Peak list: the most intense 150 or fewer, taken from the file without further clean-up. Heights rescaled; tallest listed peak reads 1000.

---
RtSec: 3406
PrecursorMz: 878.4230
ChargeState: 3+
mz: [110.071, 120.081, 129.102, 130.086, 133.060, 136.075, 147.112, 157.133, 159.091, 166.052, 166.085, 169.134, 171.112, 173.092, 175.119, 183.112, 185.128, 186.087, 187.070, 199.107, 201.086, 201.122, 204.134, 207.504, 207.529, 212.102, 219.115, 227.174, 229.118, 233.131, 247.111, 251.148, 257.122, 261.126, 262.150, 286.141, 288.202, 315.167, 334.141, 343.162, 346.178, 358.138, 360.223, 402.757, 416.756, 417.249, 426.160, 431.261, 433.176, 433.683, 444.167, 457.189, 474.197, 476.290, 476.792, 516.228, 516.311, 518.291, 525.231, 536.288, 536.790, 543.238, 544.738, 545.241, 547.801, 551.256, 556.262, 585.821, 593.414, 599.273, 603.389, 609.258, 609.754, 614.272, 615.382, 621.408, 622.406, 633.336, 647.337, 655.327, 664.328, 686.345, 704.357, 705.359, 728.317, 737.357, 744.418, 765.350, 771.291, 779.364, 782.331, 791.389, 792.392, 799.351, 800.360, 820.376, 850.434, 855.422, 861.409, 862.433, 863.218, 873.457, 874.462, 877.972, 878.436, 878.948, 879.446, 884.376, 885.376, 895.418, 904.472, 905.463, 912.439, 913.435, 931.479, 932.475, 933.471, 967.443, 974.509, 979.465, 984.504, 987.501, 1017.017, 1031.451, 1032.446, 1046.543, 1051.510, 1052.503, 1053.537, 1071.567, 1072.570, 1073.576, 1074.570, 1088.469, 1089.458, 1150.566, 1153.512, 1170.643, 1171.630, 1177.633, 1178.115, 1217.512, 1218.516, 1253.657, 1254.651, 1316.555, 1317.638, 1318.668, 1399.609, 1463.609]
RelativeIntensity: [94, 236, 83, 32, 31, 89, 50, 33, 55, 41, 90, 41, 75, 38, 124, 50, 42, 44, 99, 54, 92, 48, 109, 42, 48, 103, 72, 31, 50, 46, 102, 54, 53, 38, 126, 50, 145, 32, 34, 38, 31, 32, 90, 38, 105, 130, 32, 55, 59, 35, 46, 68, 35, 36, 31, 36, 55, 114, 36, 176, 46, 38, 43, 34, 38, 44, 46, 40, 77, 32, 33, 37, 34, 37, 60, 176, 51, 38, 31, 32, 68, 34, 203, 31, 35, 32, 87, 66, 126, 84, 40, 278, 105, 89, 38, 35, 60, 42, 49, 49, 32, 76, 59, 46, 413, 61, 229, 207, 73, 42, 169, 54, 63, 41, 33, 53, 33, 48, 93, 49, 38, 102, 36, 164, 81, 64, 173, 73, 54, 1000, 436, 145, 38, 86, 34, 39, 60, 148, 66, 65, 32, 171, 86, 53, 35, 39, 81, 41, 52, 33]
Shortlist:
  LHDM(+15.99)EELFGEVM(+15.99)VPTEEVVEIR 99%
PTMs: oxidation on M4 and oxidation on M12
Formula: C114H181N27O40S2
Share of listed intensity explained: 47%
Cleavages seen: 16 of 21
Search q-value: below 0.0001
Measured neutral mass: 2632.247 Da
Identified fragments: 175.119 [y1]; 288.202 [y2]; 417.249 [y3]; 516.311 [y4]; 615.382 [y5]; 744.418 [y6]; 873.457 [y7]; 974.509 [y8]; 1071.567 [y9]; 536.288 [y9 2+]; 1170.643 [y10]; 585.821 [y10 2+]; 251.148 [b2]; 771.291 [b6]; 884.376 [b7]; 1031.451 [b8]; 516.228 [b8 2+]; 1088.469 [b9]; 544.738 [b9 2+]; 1217.512 [b10]; 609.258 [b10 2+]; 1463.609 [b12]; 1053.537 [y9-H2O]; 987.501 [y17-H2O 2+]; 820.376 [b7-CH4SO]; 967.443 [b8-CH4SO]; 1153.512 [b10-CH4SO]; 1399.609 [b12-CH4SO]; 171.112 [internal-PT-CO]; 187.070 [internal-GE]; 199.107 [internal-PT]; 201.122 [internal-EV-CO]; 219.115 [internal-VM(+15.99)-CO]; 229.118 [internal-EV]; 247.111 [internal-VM(+15.99)]; 286.141 [internal-GEV]; 334.141 [internal-FGE]; 346.178 [internal-VM(+15.99)V]; 433.176 [internal-GEVM(+15.99)]; 457.189 [internal-PTEE]; 556.262 [internal-PTEEV]; 655.327 [internal-PTEEVV]; 110.071 [imm. H]; 120.081 [imm. F]; 536.790 [y9 2+ isotope]; 545.241 [b9 2+ isotope]; 609.754 [b10 2+ isotope]; 874.462 [y7 isotope]; 885.376 [b7 isotope]; 1032.446 [b8 isotope]; 1072.570 [y9 isotope]; 1073.576 [y9 2nd isotope]; 1074.570 [y9 3rd isotope]; 1218.516 [b10 isotope]

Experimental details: For digestion, trypsin was used. Fragmentation: HCD; instrument: Q Exactive.